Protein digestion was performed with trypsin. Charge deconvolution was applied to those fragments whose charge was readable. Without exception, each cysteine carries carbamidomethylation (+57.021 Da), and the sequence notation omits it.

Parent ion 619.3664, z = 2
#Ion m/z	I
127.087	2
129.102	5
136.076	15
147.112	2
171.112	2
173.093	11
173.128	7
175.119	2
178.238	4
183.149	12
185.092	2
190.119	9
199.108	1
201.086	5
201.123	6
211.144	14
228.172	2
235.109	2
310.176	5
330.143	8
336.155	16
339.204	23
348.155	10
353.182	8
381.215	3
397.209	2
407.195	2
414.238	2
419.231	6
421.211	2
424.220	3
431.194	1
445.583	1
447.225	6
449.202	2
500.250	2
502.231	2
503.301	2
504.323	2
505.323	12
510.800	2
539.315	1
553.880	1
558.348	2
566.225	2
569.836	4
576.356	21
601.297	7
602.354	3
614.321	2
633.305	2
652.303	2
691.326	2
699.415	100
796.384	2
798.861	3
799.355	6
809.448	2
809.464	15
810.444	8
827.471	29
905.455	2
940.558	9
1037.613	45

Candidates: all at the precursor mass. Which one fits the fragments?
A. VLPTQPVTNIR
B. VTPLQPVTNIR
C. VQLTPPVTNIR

Answer: B, VTPLQPVTNIR.

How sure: 0.99
Explained peaks:
171.112	internal TP-CO
173.128	a2
175.119	y1
183.149	internal PL-CO
199.108	internal TP
201.123	b2
211.144	internal PL
339.204	internal PLQ
414.238	y7++
503.301	y4
510.800	y9-NH3++
539.315	b5
569.836	y10++
602.354	y5
699.415	y6
809.464	y7-H2O
810.444	y7-NH3
827.471	y7
940.558	y8
1037.613	y9